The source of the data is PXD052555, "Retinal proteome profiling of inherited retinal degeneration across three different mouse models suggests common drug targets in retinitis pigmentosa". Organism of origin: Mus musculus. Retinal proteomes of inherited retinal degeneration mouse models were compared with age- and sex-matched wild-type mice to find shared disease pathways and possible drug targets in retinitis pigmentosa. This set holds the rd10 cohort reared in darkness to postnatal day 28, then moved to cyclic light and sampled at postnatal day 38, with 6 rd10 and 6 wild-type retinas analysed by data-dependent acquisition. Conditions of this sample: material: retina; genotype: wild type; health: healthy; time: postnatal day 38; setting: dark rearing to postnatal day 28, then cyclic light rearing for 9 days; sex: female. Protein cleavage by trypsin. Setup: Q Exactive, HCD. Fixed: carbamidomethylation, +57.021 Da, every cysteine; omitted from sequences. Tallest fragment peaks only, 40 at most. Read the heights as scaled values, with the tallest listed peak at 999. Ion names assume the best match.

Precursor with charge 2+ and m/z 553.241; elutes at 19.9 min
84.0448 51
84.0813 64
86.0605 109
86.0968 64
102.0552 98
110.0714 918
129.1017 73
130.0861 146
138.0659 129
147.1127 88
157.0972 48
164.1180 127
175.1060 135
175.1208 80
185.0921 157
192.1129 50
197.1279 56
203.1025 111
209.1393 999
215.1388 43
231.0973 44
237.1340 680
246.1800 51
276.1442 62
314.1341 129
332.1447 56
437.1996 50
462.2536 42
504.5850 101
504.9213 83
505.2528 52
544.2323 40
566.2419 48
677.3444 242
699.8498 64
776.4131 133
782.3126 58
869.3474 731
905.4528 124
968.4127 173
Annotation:
84.0448,immonium E-H2O
102.0552,immonium E
110.0714,immonium H
175.1208,y1
209.1393,a2
237.1340,b2
437.1996,y3
544.2323,precursor-H2O²⁺
566.2419,y4
782.3126,y6
869.3474,y7
968.4127,y8
Top candidate: HVSSEEMMR
Estimated probability: 0.99
Explained intensity: 60%
Backbone bonds with an ion: 6 of 8
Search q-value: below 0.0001
Neutral mass: 1104.467 Da
Stretches of unproven order: S4-E5